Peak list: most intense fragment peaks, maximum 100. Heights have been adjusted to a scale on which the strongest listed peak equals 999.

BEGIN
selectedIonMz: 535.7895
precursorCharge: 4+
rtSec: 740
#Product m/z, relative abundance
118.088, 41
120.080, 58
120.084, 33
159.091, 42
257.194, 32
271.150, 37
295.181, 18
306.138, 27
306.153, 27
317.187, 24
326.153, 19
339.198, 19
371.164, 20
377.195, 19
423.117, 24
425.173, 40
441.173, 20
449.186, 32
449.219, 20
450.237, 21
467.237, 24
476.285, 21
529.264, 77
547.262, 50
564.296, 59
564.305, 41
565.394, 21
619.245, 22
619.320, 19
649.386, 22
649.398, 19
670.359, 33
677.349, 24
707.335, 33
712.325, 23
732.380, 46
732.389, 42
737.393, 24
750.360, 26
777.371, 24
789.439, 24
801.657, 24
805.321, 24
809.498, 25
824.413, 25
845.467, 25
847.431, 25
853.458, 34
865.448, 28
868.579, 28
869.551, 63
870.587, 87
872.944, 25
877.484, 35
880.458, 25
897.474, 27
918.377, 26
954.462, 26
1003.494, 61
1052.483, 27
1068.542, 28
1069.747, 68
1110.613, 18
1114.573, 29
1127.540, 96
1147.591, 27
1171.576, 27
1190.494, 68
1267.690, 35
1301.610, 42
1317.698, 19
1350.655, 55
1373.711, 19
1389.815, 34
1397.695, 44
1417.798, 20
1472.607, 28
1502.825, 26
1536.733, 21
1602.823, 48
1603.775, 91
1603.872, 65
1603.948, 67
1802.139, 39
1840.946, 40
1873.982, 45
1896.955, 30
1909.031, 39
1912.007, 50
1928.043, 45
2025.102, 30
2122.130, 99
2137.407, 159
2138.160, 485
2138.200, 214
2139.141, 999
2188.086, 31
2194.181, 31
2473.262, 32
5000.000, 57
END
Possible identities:
1. NPKSHILSIRDEKENNFV	0.90
Calculated mass: 2139.1073 Da
Error: +10.1 ppm
Bond coverage: 7 of 17
Assigned peaks: y1 118.09 | Imm-F 120.08 | b6++ 339.20 | b5-NH3 547.26 | b5 564.30 | b6 677.35 | y12++ 732.38 | y6 750.36 | b14++ 824.41 | b15-NH3++ 872.94 | b8 877.48 | b17-NH3++ 1003.49 | y11 1350.66 | b12-NH3 1373.71 | y16-NH3 1912.01

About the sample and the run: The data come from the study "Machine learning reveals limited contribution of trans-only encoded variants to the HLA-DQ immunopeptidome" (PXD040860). The sample was prepared from Homo sapiens. The spectra come from peptides that were not subjected to protease digestion. Spectra from TripleTOF 5600.